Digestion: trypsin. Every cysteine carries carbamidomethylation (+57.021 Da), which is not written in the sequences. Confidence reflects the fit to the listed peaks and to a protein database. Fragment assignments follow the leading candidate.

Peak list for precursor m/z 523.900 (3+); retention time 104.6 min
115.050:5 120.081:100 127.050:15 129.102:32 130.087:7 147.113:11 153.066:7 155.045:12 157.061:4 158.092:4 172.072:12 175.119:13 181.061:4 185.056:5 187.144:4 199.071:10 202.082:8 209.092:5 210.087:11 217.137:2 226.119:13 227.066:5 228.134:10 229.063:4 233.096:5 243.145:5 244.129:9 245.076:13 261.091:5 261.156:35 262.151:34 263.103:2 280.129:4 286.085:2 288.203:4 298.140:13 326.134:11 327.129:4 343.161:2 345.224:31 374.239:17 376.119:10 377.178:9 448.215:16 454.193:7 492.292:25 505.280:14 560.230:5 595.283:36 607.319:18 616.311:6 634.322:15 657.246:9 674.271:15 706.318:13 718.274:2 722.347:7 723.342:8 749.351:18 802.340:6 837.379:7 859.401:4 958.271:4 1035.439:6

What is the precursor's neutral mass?
Applying (m/z − 1.00728) × 3 yields 1568.678 Da.

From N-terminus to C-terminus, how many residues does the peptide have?
It contains 13 residues.

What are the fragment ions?
- y1 +K, 147.11
- y2 +N, 261.16
- y3 +I, 374.24
- y4 +M, 505.28
- y5 +E, 634.32
- y6 +D, 749.35
- b2 +SN, 202.08
- b5 +KDD, 560.23
- b6 +N, 674.27
- y1-H2O, 129.10
- y1-NH3, 130.09
- y2-H2O, 243.15
- y2-NH3, 244.13
- y5-H2O, 616.31
- b2-NH3, 185.06
- b6-NH3, 657.25
- int(DEM), 376.12
- Imm-F, 120.08

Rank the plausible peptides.
SNKDDNFDEMINK
Confidence: confident
Could also be: none in contention

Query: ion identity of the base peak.
The ion at m/z 120.081 is Imm-F, corresponding to the immonium ion of phenylalanine.

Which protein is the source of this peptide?
Cytotoxin-associated protein N (cagN, A0A2L0VZM5, Helicobacter pylori), residues 133 to 145; number of other genes with the same peptide: 24.

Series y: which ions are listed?
y1, y2, y3, y4, y5 and y6.

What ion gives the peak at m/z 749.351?
The m/z 749.351 peak is y6, meaning the last 6 residues (DEMINK), charge 1+.